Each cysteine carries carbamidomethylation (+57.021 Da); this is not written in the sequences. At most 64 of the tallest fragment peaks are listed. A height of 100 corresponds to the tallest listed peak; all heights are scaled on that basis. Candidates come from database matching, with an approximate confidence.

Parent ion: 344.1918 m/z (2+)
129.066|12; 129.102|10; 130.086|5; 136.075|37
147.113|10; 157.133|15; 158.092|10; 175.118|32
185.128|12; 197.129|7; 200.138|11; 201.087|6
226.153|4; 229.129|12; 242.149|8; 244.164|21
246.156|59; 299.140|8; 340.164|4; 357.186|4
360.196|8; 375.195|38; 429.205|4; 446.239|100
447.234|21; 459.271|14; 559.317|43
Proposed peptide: GALAEAR, 98%
PTMs: none; Matched intensity: 69%; Backbone bonds with an ion: 5 of 6; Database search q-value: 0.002; Protein match: Vinculin (Vcl, P85972); Species: Rattus norvegicus
Peak identities:
y4: 446.239
y2: 246.156
y5: 559.317
y3: 375.195
y1: 175.118
int AL-CO: 157.133
y2-NH3: 229.129
int AL: 185.128
b2: 129.066
y1-NH3: 158.092
b3: 242.149
int AE: 201.087
y4-NH3: 429.205
y3-H2O: 357.186

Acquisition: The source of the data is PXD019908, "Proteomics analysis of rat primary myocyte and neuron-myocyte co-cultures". Origin (species): Rattus norvegicus. Protein digestion was performed with trypsin. Instrument used: Q Exactive.